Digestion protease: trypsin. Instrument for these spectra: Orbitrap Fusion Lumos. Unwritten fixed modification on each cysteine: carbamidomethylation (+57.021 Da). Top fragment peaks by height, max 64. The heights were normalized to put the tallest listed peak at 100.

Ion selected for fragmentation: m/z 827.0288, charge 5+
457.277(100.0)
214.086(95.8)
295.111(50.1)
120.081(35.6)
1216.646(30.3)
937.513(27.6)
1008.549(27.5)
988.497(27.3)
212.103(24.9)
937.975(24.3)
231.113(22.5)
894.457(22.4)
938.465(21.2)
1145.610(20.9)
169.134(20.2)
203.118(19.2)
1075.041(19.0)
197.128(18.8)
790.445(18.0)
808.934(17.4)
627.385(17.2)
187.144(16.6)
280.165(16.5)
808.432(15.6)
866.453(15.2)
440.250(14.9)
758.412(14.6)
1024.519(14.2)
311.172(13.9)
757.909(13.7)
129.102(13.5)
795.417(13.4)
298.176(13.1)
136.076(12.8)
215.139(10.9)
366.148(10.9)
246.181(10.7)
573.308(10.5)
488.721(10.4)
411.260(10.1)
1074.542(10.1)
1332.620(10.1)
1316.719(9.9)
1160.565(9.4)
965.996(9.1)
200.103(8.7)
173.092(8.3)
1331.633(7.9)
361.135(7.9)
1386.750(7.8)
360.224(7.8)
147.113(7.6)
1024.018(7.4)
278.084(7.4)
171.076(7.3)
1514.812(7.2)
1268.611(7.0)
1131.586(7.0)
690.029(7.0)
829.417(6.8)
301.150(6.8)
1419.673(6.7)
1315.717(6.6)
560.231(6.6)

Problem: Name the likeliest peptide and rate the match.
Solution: FM(+15.99)AQMLTHIAGDKPVTILTATSGDTGAAVAHAFYGLPNVK (very high, 99%)

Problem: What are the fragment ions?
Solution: {"120.081": "immonium F", "129.102": "y1-H2O", "136.076": "immonium Y", "147.113": "y1", "169.134": "internal-PV-CO", "173.092": "internal-TA", "187.144": "internal-LT-CO", "197.128": "internal-PV", "200.103": "internal-AQ", "212.103": "internal-PN", "215.139": "internal-LT", "231.113": "b2-CH4SO", "246.181": "y2", "280.165": "internal-PVT-H2O", "295.111": "b2", "298.176": "internal-PVT", "301.150": "internal-GDK", "311.172": "internal-PNV", "360.224": "y3", "361.135": "internal-TSGD", "366.148": "b3", "411.260": "internal-PVTI", "440.250": "y4-NH3", "457.277": "y4", "488.721": "b8(2+)", "573.308": "y10(2+)", "627.385": "y6", "757.909": "y15(2+)", "758.412": "y15(2+) 13C", "790.445": "y7", "808.432": "y16(2+)", "808.934": "y16(2+) 13C", "894.457": "y18(2+)", "937.513": "y8", "937.975": "y19(2+)", "988.497": "y20(2+)", "1008.549": "y9", "1024.018": "y21(2+)", "1024.519": "y21(2+) 13C", "1074.542": "y22(2+)", "1075.041": "y22(2+) 13C", "1145.610": "y10", "1160.565": "b10", "1216.646": "y11", "1268.611": "b12-CH4SO", "1315.717": "y12", "1316.719": "y12 13C", "1386.750": "y13", "1514.812": "y15"}

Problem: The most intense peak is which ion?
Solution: For m/z 457.277, the assignment is y4: the last 4 residues (PNVK), charge 1+.

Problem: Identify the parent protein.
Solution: Threonine synthase (thrC, P00934), residues 113 to 152.